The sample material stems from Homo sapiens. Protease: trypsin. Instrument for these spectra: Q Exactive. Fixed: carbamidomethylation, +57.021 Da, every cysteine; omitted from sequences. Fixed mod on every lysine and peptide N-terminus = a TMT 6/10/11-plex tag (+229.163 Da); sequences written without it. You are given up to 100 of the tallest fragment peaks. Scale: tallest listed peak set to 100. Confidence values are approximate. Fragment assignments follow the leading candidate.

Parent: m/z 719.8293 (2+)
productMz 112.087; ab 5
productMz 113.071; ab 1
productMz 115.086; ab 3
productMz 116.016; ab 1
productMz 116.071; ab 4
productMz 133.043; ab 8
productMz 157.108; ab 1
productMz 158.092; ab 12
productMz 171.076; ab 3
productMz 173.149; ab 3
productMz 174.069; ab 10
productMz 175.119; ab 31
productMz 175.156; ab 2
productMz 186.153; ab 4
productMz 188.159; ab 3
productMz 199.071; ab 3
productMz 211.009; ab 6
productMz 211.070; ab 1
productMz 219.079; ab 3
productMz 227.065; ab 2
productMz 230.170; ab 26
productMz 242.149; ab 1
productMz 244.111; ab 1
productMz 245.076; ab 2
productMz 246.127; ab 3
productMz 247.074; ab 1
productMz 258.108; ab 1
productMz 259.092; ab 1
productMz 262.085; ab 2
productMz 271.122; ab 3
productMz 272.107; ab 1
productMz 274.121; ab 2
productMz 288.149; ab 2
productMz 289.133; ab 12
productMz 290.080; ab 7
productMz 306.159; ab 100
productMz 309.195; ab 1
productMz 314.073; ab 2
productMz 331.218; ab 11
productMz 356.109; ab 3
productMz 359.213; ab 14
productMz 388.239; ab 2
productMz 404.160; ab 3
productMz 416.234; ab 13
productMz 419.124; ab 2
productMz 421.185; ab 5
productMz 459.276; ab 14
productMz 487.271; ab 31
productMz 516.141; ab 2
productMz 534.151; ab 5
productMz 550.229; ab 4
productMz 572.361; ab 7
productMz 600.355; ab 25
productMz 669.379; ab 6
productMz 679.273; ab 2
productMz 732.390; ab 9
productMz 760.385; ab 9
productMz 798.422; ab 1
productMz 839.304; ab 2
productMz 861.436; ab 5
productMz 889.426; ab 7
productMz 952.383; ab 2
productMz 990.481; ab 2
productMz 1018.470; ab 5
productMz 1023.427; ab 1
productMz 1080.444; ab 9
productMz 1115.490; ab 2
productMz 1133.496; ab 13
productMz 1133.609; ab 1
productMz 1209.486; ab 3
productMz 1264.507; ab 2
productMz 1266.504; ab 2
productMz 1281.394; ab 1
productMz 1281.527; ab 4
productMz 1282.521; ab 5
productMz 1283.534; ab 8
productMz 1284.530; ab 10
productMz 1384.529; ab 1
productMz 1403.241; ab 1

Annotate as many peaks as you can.
175.12,y1 +R
306.16,y2 +M
421.19,y3 +D
550.23,y4 +E
679.27,y5 +E
760.39,b4
889.43,b5 +E
1018.47,b6 +E
1133.50,b7 +D
157.11,y1-H2O
158.09,y1-NH3
288.15,y2-H2O
289.13,y2-NH3
404.16,y3-NH3
1115.49,b7-H2O
732.39,a4
861.44,a5
990.48,a6
112.09,immonium R-NH3
133.04,immonium C(cam)
230.17,cleaved tag

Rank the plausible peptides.
CIQEEEDMR
ID confidence: 99%
Alternatives: none

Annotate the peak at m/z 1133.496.
The peak at m/z 1133.496 belongs to b7, i.e. the first 7 residues (CIQEEED), charge 1+.

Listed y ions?
y1, y2, y3, y4 and y5.

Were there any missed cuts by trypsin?
Zero missed sites.

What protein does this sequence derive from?
Protein SLFN14 (SLFN14, P0C7P3), residues 176 to 184.